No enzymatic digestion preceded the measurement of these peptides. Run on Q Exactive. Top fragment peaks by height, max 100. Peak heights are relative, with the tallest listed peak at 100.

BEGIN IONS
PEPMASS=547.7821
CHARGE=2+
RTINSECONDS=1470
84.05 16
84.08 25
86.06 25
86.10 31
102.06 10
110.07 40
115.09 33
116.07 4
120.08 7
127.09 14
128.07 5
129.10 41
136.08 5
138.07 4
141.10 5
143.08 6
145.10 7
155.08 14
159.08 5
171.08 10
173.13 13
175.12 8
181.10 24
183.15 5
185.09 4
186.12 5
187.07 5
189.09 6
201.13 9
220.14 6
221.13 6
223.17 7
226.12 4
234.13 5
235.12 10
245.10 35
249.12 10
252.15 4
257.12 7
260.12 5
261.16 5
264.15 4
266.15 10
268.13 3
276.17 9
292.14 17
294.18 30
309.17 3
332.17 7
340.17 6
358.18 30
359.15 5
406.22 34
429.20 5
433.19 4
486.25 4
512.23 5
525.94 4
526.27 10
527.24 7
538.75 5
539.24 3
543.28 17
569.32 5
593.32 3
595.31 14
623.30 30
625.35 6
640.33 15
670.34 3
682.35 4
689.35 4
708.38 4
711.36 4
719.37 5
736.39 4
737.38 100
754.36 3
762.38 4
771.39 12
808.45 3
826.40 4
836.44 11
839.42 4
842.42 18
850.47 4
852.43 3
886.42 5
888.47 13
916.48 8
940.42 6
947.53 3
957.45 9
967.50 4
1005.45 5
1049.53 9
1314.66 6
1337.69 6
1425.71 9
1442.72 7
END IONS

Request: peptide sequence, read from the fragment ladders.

Taking the precursor at m/z 547.7821 with its charge of 2+, we get a neutral mass of 1093.550 Da.

y ladder from the C-terminus, baseline water + proton = 19.018:
y1 115.09: +96.07 = P with the terminal -0.98
y2 252.15: +137.06 = H
y3 309.17: +57.02 = G
y4 406.22: +97.05 = P
y5 543.28: +137.06 = H
y6 640.33: +97.05 = P
y7 737.38: +97.05 = P
y8 850.47: +113.09 = L/I
y9 947.53: +97.06 = P
From the end of the y ladder to the whole peptide (MH+): 147.03 = M(+15.99)

b series, reading in from the N-terminus, initial value a proton (1.007):
b2 245.10: +244.09 = a gap (could be M(+15.99) + P, in either order)
b3 358.18: +113.08 = L/I
b? 689.35: +331.17 = unidentified residues

So the match is M[Oxidation]PLPPHPGHP-[Amidated], and its mass works out to 1093.549 Da. Caveat: nothing in these steps tells L from I.

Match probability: 99%
Peaks accounted for:
  115.09 y1
  252.15 y2
  309.17 y3
  406.22 y4
  543.28 y5
  640.33 y6
  737.38 y7
  850.47 y8
  947.53 y9
  245.10 b2
  358.18 b3
  689.35 b6
  234.13 y2-H2O
  181.10 b2-CH4SO
  294.18 b3-CH4SO
  340.17 b3-H2O
  625.35 b6-CH4SO
  916.48 b9-CH4SO
  292.14 internal-HPG
  332.17 internal-PPH
  429.20 internal-HPGH
  486.25 internal-PPHPG
  623.30 internal-PPHPGH
  86.10 imm(L/I)
  110.07 imm(H)